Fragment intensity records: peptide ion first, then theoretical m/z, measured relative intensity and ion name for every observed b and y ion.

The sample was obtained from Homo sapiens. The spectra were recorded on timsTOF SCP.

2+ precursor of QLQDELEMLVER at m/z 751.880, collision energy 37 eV
304.162;49 y2
403.230;66 y3
516.314;100 y4
614.278;41 b5
776.397;45 y6
889.481;80 y7

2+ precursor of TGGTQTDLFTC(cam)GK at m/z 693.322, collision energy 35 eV
204.134;75 y2
317.146;93 b4
364.165;44 y3
445.204;50 b5
465.213;100 y4
546.252;43 b6
612.281;68 y5
661.279;58 b7
725.365;52 y6
774.363;45 b8
840.392;55 y7
921.431;33 b9
941.440;6 y8
1022.479;45 b10
1069.498;56 y9

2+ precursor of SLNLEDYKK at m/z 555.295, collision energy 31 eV
315.166;87 b3
428.250;28 b4
438.271;92 y3
553.298;66 y4
557.293;46 b5
682.341;69 y5
795.425;59 y6
909.468;100 y7

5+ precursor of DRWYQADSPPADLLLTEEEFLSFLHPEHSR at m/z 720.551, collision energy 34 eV
375.172;67 b5^2+
381.686;76 y6^2+
399.210;33 y3
410.690;46 b6^2+
438.228;56 y7^2+
458.215;38 b3
468.204;28 b7^2+
511.720;30 b8^2+
511.762;60 y8^2+
528.253;31 y4
555.278;100 y9^2+
560.246;92 b9^2+
608.773;77 b10^2+
611.820;75 y10^2+
621.278;39 b4
625.305;71 y5
685.354;44 y11^2+
701.805;42 b12^2+
749.337;77 b5
749.875;40 y12^2+
758.347;43 b13^2+
762.364;33 y6
814.397;38 y13^2+
814.889;48 b14^2+
820.374;40 b6
871.431;13 b15^2+
875.448;45 y7
878.918;53 y14^2+
929.442;53 y15^2+
935.401;40 b7
985.984;37 y16^2+
986.476;38 b17^2+
1022.433;82 b8
1022.517;25 y8
1109.549;25 y9
1115.519;4 b19^2+
1192.100;33 y20^2+
1402.602;16 b12

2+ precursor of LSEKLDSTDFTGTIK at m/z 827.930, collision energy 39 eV
458.261;100 b4
571.345;67 b5
666.382;58 y6
686.372;50 b6
781.409;84 y7
882.457;57 y8
969.489;73 y9
989.479;38 b9
1084.516;59 y10
1197.600;71 y11

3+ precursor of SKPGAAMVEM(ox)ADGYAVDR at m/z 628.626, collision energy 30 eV
389.214;70 y3
436.221;71 b9^2+
460.251;70 y4
507.221;82 y9^2+
623.315;42 y5
643.323;42 b7
680.336;100 y6
742.392;86 b8
786.345;51 y15^2+
795.363;89 y7
834.871;63 y16^2+
866.400;61 y8

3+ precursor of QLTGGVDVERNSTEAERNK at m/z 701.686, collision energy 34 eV
343.198;64 b3
400.219;53 b4
617.337;95 y5
743.860;87 b14^2+
746.379;69 y6
774.374;68 y13^2+
847.427;46 y7
852.419;100 y15^2+
931.454;98 y17^2+
1055.548;9 b10

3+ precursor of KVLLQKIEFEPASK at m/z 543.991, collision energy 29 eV
402.235;56 y4
412.292;100 b7^2+
524.787;81 y9^2+
531.277;77 y5
582.397;37 b5
614.869;50 b10^2+
645.359;97 y11^2+
678.346;12 y6
701.901;54 y12^2+
742.430;87 b13^2+
751.435;65 y13^2+
807.388;47 y7
823.576;23 b7
920.472;44 y8
1048.567;6 y9

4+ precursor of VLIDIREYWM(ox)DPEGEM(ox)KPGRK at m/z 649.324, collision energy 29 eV
457.288;100 y4
501.785;59 b8^2+
572.793;41 y10^2+
585.383;36 y5
703.824;83 y12^2+
710.456;57 b6
878.395;55 y14^2+

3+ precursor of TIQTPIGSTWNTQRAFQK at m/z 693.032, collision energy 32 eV
275.171;36 y2
343.198;21 b3
444.245;29 b4
496.767;55 y8^2+
683.847;49 y11^2+
712.357;52 y12^2+
768.900;48 y13^2+
817.426;70 y14^2+
867.950;100 y15^2+
931.979;61 y16^2+
1300.653;3 b12

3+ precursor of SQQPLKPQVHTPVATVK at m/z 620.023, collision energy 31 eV
344.156;44 b3
347.229;48 y3
426.751;53 y8^2+
554.293;27 b5
572.317;57 b10^2+
588.840;44 y11^2+
614.387;31 y6
622.841;92 b11^2+
652.888;77 y12^2+
715.435;42 y7
757.956;100 y14^2+
806.944;35 b15^2+
821.986;46 y15^2+
951.562;26 y9
1176.674;40 y11

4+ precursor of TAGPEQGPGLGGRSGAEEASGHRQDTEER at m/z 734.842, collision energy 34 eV
304.162;79 y2
456.209;88 b5
534.252;73 y4
535.752;100 y8^2+
584.267;65 b6

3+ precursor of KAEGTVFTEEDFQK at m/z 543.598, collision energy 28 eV
293.663;94 b6^2+
329.182;46 b3
417.721;7 b8^2+
422.240;32 y3
448.703;64 y7^2+
487.251;15 b5
537.267;48 y4
586.320;83 b6
666.309;100 y5
733.388;70 b7
741.841;59 b13^2+
795.352;47 y6
834.436;54 b8
896.400;14 y7
963.478;28 b9

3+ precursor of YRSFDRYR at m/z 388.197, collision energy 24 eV
247.645;74 y3^2+
320.172;34 b2
338.182;63 y2
407.204;50 b3
413.204;62 b6^2+
422.209;100 y6^2+
500.260;30 y7^2+
554.272;27 b4
669.299;25 b5